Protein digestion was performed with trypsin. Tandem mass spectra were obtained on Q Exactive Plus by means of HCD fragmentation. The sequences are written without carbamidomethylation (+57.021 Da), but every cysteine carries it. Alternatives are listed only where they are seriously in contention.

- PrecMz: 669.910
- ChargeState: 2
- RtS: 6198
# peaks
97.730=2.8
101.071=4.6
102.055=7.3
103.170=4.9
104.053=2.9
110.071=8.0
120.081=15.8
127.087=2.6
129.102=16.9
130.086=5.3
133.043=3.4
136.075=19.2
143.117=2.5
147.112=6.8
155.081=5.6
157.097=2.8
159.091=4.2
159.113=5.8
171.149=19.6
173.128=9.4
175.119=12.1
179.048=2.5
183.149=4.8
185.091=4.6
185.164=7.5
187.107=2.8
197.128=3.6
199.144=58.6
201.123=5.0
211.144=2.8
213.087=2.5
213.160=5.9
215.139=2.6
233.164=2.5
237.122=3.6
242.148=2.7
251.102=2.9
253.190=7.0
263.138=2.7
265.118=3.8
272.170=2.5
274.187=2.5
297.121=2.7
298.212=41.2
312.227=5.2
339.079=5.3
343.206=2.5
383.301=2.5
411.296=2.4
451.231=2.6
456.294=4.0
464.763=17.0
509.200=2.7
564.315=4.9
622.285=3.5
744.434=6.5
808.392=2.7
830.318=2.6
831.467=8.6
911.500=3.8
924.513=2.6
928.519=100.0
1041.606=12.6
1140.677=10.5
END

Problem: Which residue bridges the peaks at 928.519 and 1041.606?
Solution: The distance between the peaks is 113.087, which fits the residue mass of leucine or isoleucine (L/I), 113.084.

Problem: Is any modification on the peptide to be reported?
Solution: No.

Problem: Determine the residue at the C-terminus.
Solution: R = arginine.

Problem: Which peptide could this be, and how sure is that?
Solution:
#1 VVVLPSGALQISR (99%)

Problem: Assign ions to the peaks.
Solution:
175.119  y1 +R
744.434  y7
831.467  y8 +S
928.519  y9 +P
464.763  y9²⁺
1041.606  y10 +L
1140.677  y11 +V
199.144  b2 +VV
298.212  b3 +V
411.296  b4 +L
911.500  y9-NH3
171.149  a2
383.301  a4
157.097  internal-PS-CO
173.128  internal-IS-CO
183.149  internal-LP-CO
185.091  internal-PS
185.164  internal-VL-CO
201.123  internal-IS
211.144  internal-LP
213.160  internal-VL
242.148  internal-LQ
312.227  internal-VVL
101.071  imm Q

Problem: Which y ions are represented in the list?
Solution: y1, y7, y8, y9, y10 and y11.

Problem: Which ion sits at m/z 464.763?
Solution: The peak at m/z 464.763 is the ion y9²⁺, which here means the last 9 residues (PSGALQISR), charge 2+.

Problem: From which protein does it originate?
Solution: Netrin receptor DCC (Dcc, P70211), residues 189 to 201.

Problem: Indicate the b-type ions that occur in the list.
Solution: b2, b3 and b4.